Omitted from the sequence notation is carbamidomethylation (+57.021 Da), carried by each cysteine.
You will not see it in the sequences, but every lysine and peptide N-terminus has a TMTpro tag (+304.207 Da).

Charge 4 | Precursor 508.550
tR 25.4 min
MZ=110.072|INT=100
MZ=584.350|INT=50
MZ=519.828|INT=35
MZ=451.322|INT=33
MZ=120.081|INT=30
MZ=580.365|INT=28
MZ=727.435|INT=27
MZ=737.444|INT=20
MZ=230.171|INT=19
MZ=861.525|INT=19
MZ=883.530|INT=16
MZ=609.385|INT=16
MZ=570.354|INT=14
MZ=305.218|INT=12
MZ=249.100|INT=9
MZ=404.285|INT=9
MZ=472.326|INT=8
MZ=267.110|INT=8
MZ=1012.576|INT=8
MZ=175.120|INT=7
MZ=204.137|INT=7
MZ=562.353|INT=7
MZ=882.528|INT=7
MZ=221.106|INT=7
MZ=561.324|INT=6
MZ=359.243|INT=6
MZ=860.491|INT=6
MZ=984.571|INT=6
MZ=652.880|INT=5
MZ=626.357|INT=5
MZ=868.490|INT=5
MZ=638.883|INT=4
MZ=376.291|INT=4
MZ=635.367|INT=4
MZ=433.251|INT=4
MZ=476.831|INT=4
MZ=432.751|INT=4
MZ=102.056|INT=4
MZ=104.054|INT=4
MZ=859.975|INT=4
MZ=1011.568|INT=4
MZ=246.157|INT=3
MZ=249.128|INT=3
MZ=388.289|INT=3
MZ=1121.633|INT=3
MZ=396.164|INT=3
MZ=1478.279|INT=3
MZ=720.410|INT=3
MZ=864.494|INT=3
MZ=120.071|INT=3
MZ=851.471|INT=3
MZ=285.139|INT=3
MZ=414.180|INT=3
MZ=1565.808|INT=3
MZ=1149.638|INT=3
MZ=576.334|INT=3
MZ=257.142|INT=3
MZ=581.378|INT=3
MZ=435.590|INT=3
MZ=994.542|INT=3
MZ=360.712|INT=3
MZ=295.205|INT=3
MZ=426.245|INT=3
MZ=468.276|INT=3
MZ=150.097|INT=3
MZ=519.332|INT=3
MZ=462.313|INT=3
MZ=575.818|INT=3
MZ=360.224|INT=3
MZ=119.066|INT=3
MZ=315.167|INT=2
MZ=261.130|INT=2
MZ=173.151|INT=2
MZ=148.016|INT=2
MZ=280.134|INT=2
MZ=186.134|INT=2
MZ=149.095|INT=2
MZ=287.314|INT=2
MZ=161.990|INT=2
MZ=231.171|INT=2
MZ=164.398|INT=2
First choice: VSKDEHFEK [0.99]
Elemental formula: C73[13C]21H150N16[15N]6O26
Calculated mass: 2030.1618 Da
Bonds covered: 7 of 8
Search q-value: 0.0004
Observed mass: 2030.171 Da
Marked peaks: immonium E 102.056, immonium H 110.072, immonium F 120.081, int(EH-H2O) 249.100, int(HF-CO) 257.142, int(EH) 267.110, int(HF) 285.139, whole tag 305.218, a1 376.291, b1 404.285, int(EHF) 414.180, y4²⁺ 432.751, y4²⁺+i 433.251, b6³⁺ 435.590, y1 451.322, b3²⁺ 462.313, b4²⁺ 519.828, y2-H2O 562.353, y2 580.365, b5²⁺ 584.350, b6²⁺ 652.880, y3 727.435, y4 864.494

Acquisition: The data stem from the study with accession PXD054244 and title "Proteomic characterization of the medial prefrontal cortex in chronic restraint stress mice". The sample was prepared from Mus musculus. The sample: material: medial prefrontal cortex. Digestion enzyme: trypsin. The data come from Orbitrap Fusion Lumos.